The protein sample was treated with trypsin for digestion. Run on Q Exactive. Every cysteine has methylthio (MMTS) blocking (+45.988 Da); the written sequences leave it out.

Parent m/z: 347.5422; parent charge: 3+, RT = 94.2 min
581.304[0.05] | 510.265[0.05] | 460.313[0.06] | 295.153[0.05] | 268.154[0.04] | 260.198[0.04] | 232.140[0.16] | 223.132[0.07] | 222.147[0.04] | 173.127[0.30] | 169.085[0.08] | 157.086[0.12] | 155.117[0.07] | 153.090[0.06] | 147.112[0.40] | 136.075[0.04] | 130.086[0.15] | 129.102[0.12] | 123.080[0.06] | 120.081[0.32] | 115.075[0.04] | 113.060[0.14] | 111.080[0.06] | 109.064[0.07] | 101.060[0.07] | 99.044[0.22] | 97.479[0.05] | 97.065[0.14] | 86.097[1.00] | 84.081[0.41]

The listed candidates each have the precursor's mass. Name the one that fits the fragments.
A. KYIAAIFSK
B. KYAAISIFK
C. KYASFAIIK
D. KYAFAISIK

(D)

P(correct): 98%
Fragment ions: 86.10 L/I immonium, 84.08 K-NH3 immonium, 147.11 y1, 120.08 F immonium, 130.09 y1-NH3, 129.10 y1-H2O, 460.31 y4, 581.30 b5, 510.27 b4, 136.08 Y immonium, 260.20 y2, 222.15 y4-NH3++